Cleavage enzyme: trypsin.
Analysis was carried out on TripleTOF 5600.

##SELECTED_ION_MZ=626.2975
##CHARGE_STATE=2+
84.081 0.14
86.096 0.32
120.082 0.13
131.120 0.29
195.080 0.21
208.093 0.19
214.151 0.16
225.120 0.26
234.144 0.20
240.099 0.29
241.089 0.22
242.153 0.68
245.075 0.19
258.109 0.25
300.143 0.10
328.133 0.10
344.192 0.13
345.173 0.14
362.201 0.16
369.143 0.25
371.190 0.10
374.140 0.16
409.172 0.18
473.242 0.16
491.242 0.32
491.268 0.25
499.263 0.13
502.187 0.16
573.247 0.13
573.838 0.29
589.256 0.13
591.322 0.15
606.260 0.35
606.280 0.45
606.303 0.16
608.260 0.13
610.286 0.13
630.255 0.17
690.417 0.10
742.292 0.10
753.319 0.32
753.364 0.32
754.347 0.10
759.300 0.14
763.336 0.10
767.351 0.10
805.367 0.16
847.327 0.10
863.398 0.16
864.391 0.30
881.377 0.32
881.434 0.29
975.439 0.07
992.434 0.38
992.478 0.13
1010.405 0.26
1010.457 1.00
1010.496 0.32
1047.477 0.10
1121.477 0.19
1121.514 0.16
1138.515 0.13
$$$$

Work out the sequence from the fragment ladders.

Precursor record: m/z 626.2975 | charge 2+ | neutral mass 1250.580 Da.

y series (read from the C-terminus; start 19.018, water plus a proton):
y2 234.144: +215.126 = a gap, perhaps K + S
y3 362.201: +128.057 = Q
y4 491.242: +129.041 = E
y5 606.280: +115.038 = D
y? 1010.457: +404.177 = a gap of unknown composition
y? 1138.515: +128.058 = Q
How far from the last y ion to MH+? 113.07 = L/I

b series | from N-terminus | start H+ (1.007):
b2 242.153: +241.146 = a gap, perhaps L/I + Q
b3 371.190: +129.037 = E
b4 499.263: +128.073 = Q

b 499.263 plus y 606.280 differs from the neutral mass plus two protons by 147.05 = F

Combined: LQEQFDEQ<215.126>. These steps give only the mass of each gap. L is written for L/I.

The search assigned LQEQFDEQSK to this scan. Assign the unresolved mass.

Gap 215.126 -> SK (215.127)
Whole peptide: calculated 1250.578 Da, measured 1250.580.

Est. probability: 99%
Fragment annotation:
84.081: immonium K-NH3
86.096: immonium L/I
120.082: immonium F
214.151: a2
225.120: b2-NH3
234.144: y2
242.153: b2
344.192: y3-H2O
345.173: y3-NH3
362.201: y3
371.190: b3
473.242: y4-H2O
491.242: y4
499.263: b4
589.256: y5-NH3
606.280: y5
863.398: y7-H2O
864.391: y7-NH3
992.434: y8-H2O
1010.457: y8
1121.477: y9-NH3
1138.515: y9